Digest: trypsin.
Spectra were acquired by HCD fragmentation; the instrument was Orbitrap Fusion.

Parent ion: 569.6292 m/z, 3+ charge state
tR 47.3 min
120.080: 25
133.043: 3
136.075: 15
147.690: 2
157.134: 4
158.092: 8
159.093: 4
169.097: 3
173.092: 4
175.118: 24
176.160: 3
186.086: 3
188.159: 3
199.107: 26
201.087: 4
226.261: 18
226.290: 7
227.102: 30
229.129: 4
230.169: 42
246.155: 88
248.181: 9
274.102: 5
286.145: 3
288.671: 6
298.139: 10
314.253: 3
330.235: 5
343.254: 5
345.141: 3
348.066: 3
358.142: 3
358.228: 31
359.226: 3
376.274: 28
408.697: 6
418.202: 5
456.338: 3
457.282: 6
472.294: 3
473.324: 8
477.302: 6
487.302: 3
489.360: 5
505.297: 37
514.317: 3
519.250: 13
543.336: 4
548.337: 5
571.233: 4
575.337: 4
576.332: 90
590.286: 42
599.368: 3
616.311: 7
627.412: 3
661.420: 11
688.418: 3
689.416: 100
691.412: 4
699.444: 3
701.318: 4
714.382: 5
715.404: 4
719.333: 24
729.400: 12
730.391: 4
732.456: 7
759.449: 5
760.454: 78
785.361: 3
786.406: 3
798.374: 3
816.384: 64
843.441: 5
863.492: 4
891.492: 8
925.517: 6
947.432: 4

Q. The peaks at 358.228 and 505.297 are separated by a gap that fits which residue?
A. It works out to 147.069, which fits phenylalanine (F) (residue mass 147.068).

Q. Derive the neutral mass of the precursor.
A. From (m/z − 1.00728) × 3 we get 1705.866 Da.

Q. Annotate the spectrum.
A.
175.118,y1 +R
246.155,y2 +A
418.202,y4 +GD
519.250,y5 +T
590.286,y6 +A
719.333,y7 +E
816.384,y8 +P
408.697,y8^2+
947.432,y9 +M
358.228,b1 +[TMT6plex]-Q
505.297,b2 +F
576.332,b3 +A
689.416,b4 +L
760.454,b5 +A
891.492,b6 +M
158.092,y1-17
229.129,y2-17
701.318,y7-18
798.374,y8-18
330.235,a1
477.302,a2
548.337,a3
661.420,a4
732.456,a5
173.092,internal AT
199.107,internal PE-28
201.087,internal EA
227.102,internal PE
274.102,internal TGD
298.139,internal PEA
345.141,internal ATGD
358.142,internal MPE
571.233,internal PEATGD
120.080,F immonium
230.169,tag ion

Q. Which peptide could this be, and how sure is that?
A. [TMT6plex]-QFALAMPEATGDAR
Confidence: secure
Other contenders: nothing close

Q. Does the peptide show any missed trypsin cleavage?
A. No, none.

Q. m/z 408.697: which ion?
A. The peak at m/z 408.697 comes from y8^2+, that is, the last 8 residues (PEATGDAR), charge 2+.